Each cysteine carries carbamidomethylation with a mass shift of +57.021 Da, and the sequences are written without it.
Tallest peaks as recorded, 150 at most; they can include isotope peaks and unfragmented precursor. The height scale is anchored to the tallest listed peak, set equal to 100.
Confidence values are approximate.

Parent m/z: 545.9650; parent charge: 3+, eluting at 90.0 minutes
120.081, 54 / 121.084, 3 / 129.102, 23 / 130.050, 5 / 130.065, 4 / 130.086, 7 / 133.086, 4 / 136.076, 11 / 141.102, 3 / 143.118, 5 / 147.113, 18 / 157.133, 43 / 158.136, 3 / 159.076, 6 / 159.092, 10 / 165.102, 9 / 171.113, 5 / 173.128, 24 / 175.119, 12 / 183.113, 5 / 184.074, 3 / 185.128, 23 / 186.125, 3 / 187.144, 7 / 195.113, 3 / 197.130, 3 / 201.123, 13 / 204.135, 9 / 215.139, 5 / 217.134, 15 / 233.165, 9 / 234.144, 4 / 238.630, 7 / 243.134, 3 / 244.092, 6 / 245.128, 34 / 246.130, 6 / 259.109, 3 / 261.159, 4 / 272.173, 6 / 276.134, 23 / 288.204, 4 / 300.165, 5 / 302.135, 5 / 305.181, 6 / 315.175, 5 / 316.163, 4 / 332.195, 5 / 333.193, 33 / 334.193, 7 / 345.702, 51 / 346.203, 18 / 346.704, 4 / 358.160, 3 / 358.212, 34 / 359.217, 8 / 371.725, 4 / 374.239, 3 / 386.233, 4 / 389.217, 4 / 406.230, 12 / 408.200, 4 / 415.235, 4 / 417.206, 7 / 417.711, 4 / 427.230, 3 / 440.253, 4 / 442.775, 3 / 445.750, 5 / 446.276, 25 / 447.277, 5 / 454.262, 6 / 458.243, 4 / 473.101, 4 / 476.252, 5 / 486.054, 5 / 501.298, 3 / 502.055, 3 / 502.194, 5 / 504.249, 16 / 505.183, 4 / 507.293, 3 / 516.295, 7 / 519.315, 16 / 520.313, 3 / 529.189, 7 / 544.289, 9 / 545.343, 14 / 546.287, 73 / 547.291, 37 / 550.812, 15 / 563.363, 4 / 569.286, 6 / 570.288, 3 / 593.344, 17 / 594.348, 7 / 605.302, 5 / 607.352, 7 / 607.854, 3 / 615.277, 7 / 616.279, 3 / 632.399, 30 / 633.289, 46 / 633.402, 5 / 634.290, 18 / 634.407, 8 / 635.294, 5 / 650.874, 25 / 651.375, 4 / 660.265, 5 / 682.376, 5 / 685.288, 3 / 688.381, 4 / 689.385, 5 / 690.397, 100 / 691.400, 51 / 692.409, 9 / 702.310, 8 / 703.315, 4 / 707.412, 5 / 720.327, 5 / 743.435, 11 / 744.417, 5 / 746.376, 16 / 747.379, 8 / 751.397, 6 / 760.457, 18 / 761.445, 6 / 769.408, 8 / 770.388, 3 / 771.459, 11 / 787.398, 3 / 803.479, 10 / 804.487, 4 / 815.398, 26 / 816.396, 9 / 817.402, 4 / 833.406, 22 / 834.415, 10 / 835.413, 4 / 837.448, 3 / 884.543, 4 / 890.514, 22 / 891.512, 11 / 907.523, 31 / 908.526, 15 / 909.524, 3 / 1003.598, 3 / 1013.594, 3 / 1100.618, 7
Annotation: 147.113 -> y1, 333.193 -> y2, 446.276 -> y3, 593.344 -> y4, 690.397 -> y5, 345.702 -> y5++, 803.479 -> y6, 890.514 -> y7, 1003.598 -> y8, 276.134 -> b2, 504.249 -> b4, 633.289 -> b5, 746.376 -> b6, 833.406 -> b7, 417.206 -> b7++, 129.102 -> y1-H2O, 130.086 -> y1-NH3, 316.163 -> y2-NH3, 259.109 -> b2-NH3, 440.253 -> b4-CH4SO, 615.277 -> b5-H2O, 682.376 -> b6-CH4SO, 769.408 -> b7-CH4SO, 815.398 -> b7-H2O, 408.200 -> b7-H2O++, 476.252 -> a4, 173.128 -> int. IS-CO, 183.113 -> int. IS-H2O, 201.123 -> int. IS, 215.139 -> int. IE-CO, 217.134 -> int. PF-CO, 233.165 -> int. FL-CO, 243.134 -> int. IE, 245.128 -> int. PF, 261.159 -> int. FL, 358.160 -> int. DIE, 358.212 -> int. LPF, 544.289 -> int. PFLW, 120.081 -> imm. F, 159.092 -> imm. W, 121.084 -> imm. F isotope, 246.130 -> int. PF isotope, 334.193 -> y2 isotope, 346.203 -> y5++ isotope, 346.704 -> y5++ 2nd isotope, 359.217 -> int. LPF isotope, 417.711 -> b7++ isotope, 447.277 -> y3 isotope, 594.348 -> y4 isotope, 616.279 -> b5-H2O isotope, 634.290 -> b5 isotope, 635.294 -> b5 2nd isotope, 691.400 -> y5 isotope, 692.409 -> y5 2nd isotope, 747.379 -> b6 isotope, 804.487 -> y6 isotope, 816.396 -> b7-H2O isotope, 817.402 -> b7-H2O 2nd isotope, 834.415 -> b7 isotope, 835.413 -> b7 2nd isotope, 891.512 -> y7 isotope
Interpretation: KM[Oxidation]DIEISLPFLWK (0.99)
PTMs: oxidation on M2; Molecular formula: C78H122N16O20S; Calculated mass: 1634.8742 Da; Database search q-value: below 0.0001; Species: Dicentrarchus labrax; Precursor neutral mass: 1634.873 Da

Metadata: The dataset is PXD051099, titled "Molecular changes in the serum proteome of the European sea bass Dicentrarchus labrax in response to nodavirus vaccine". Derived from Dicentrarchus labrax. The sample: material: blood serum. Enzyme used for proteolysis: trypsin. Data acquired on Orbitrap Exploris 480.